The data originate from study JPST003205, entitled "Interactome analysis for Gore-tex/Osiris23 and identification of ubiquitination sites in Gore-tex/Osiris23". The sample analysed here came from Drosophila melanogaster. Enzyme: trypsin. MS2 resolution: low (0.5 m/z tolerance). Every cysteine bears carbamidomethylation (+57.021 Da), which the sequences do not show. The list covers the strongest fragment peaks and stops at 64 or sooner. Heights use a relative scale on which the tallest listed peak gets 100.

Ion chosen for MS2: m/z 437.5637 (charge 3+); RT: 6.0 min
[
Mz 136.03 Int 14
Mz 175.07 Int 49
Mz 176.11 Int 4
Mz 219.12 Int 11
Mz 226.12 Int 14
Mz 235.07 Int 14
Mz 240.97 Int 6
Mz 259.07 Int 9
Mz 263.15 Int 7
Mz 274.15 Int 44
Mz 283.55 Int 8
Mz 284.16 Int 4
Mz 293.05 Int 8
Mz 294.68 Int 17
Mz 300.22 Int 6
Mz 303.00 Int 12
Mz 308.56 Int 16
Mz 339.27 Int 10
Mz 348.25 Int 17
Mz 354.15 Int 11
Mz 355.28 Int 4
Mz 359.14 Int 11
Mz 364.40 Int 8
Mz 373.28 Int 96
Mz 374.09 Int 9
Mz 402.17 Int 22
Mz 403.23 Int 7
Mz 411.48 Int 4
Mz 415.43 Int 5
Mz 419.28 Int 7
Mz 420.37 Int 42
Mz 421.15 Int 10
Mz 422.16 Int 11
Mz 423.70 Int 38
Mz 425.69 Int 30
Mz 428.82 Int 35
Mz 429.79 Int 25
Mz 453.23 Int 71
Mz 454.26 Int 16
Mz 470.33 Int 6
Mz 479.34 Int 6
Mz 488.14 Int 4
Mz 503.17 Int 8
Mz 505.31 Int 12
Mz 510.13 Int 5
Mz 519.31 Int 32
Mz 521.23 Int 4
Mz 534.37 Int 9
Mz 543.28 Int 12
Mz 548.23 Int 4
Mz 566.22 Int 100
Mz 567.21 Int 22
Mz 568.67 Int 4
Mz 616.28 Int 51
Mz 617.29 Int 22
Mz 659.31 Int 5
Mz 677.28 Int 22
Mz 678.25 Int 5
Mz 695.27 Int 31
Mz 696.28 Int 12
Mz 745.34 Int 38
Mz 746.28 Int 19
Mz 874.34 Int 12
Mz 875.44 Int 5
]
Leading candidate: KPQVYEEYVR - 0.99
Mods: none | Error: +2.0 ppm | Bond coverage: 8 of 9 | Taxon: Drosophila melanogaster | Order not shown by the fragments: K1-P2
Peak assignments:
[
Mz 136.03 Int 14 imm. Y
Mz 175.07 Int 49 y1
Mz 176.11 Int 4 ?
Mz 219.12 Int 11 y3^2
Mz 226.12 Int 14 b2
Mz 235.07 Int 14 ?
Mz 240.97 Int 6 ?
Mz 259.07 Int 9 ?
Mz 263.15 Int 7 ?
Mz 274.15 Int 44 y2
Mz 283.55 Int 8 ?
Mz 284.16 Int 4 ?
Mz 293.05 Int 8 ?
Mz 294.68 Int 17 ?
Mz 300.22 Int 6 ?
Mz 303.00 Int 12 ?
Mz 308.56 Int 16 b5^2
Mz 339.27 Int 10 y5-H2O^2
Mz 348.25 Int 17 y5^2
Mz 354.15 Int 11 b3
Mz 355.28 Int 4 ?
Mz 359.14 Int 11 ?
Mz 364.40 Int 8 ?
Mz 373.28 Int 96 b6^2
Mz 374.09 Int 9 ?
Mz 402.17 Int 22 ?
Mz 403.23 Int 7 ?
Mz 411.48 Int 4 ?
Mz 415.43 Int 5 ?
Mz 419.28 Int 7 y3-H2O
Mz 420.37 Int 42 ?
Mz 421.15 Int 10 ?
Mz 422.16 Int 11 ?
Mz 423.70 Int 38 ?
Mz 425.69 Int 30 ?
Mz 428.82 Int 35 b7-H2O^2
Mz 429.79 Int 25 ?
Mz 453.23 Int 71 b4
Mz 454.26 Int 16 b4 isotope
Mz 470.33 Int 6 y7-H2O^2
Mz 479.34 Int 6 y7^2
Mz 488.14 Int 4 ?
Mz 503.17 Int 8 ?
Mz 505.31 Int 12 ?
Mz 510.13 Int 5 ?
Mz 519.31 Int 32 b8^2
Mz 521.23 Int 4 ?
Mz 534.37 Int 9 y8-H2O^2
Mz 543.28 Int 12 y8^2
Mz 548.23 Int 4 y4-H2O
Mz 566.22 Int 100 y4
Mz 567.21 Int 22 y4 isotope
Mz 568.67 Int 4 b9^2
Mz 616.28 Int 51 b5
Mz 617.29 Int 22 b5 isotope
Mz 659.31 Int 5 ?
Mz 677.28 Int 22 y5-H2O
Mz 678.25 Int 5 ?
Mz 695.27 Int 31 y5
Mz 696.28 Int 12 y5 isotope
Mz 745.34 Int 38 b6
Mz 746.28 Int 19 b6 isotope
Mz 874.34 Int 12 b7
Mz 875.44 Int 5 b7 isotope
]